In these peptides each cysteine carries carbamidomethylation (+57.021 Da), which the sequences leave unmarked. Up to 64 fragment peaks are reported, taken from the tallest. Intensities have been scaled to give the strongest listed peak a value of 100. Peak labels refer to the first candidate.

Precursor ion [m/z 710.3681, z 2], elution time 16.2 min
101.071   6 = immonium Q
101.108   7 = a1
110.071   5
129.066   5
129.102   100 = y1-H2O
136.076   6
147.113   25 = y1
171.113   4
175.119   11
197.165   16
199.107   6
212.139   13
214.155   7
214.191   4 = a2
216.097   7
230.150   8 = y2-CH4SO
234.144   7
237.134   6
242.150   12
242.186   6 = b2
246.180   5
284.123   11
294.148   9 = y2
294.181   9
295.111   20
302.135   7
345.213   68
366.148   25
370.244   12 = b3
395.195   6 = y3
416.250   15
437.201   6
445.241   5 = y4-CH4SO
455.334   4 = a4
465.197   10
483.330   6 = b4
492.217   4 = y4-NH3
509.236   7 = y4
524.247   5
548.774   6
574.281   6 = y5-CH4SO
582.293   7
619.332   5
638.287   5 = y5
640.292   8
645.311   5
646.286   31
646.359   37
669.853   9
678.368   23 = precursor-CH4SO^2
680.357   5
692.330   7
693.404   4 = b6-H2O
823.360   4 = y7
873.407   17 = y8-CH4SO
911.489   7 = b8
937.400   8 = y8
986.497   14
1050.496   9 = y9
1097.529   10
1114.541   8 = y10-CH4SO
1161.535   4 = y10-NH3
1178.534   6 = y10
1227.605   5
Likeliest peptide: KIQINNAENTM[Oxidation]K
Estimated probability: 99%
Chemical formula: C58H102N18O21S
Precursor error: +2.0 ppm
Matched intensity: 42%
Backbone bonds with an ion: 9 of 11
Neutral mass: 1418.722 Da
Residues the ladder does not order: K1-I2, N6-A7

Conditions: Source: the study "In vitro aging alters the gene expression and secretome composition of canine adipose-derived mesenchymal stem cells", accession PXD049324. Sample from Canis lupus familiaris. Sample details: strain: adipose-derived mesenchymal stem cells; material: secretome (conditioned culture medium); health: healthy donor; medium: serum-free DMEM low glucose, 48 h; extract: TCA/deoxycholate protein precipitation, trypsin digest. Cleavage enzyme: trypsin. The peptides were measured on Q Exactive Plus.